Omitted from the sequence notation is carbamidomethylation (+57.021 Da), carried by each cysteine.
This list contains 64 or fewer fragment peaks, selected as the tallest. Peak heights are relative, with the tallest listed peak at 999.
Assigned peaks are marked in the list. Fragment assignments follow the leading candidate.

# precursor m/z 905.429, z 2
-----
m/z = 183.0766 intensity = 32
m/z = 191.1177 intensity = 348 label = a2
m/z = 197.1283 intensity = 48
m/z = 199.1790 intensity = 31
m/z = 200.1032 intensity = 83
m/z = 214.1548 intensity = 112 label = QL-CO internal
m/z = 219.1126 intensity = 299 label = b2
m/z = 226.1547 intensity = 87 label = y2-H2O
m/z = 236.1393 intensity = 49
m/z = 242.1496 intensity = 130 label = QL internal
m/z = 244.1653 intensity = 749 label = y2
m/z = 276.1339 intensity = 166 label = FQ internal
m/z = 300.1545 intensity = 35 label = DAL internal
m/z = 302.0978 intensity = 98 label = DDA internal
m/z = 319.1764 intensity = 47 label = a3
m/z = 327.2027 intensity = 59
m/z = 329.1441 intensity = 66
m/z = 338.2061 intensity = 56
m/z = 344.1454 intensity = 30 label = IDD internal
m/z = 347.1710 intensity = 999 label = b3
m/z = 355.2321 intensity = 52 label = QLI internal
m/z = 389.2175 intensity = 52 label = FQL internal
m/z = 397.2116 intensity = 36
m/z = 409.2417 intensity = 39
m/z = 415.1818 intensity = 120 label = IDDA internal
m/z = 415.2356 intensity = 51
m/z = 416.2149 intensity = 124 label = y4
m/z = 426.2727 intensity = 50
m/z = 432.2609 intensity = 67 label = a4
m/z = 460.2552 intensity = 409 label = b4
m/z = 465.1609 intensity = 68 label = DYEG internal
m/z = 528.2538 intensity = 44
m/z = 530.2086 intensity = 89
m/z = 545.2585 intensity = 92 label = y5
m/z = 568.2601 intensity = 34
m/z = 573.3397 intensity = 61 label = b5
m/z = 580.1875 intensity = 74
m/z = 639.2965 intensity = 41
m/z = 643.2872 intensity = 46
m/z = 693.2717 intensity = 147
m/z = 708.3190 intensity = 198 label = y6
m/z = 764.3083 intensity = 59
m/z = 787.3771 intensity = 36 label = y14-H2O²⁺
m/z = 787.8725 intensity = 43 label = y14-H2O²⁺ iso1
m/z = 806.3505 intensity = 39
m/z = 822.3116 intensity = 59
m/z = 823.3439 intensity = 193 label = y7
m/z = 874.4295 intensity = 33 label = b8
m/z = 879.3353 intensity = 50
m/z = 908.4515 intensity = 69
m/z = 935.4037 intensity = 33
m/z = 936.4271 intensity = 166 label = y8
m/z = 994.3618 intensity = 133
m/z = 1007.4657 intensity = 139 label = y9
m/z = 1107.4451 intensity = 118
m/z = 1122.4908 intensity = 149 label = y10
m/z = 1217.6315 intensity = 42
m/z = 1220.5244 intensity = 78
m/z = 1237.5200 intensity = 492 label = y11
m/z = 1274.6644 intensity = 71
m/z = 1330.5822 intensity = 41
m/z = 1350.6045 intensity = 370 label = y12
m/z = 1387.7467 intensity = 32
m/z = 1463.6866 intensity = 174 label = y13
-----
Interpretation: AFQLIDDALDYEGDPK
Match probability: 99%
Elemental formula: C81H120N18O29; Share of listed intensity explained: 76%; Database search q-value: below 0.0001; From protein: Octoprenyl-diphosphate synthase (ispB, O67044)

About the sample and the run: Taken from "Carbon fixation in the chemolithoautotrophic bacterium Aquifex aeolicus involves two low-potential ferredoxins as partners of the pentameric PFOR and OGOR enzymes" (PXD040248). The biological source of the sample is Aquifex aeolicus. The sample: strain: VF5; material: cells; medium: SME mineral medium with thiosulfate under H2/CO2; time: late exponential phase; extract: total protein extract (5% SDS), S-Trap digestion. Digestion was done with trypsin. The instrument was Q Exactive, and the fragmentation method was HCD.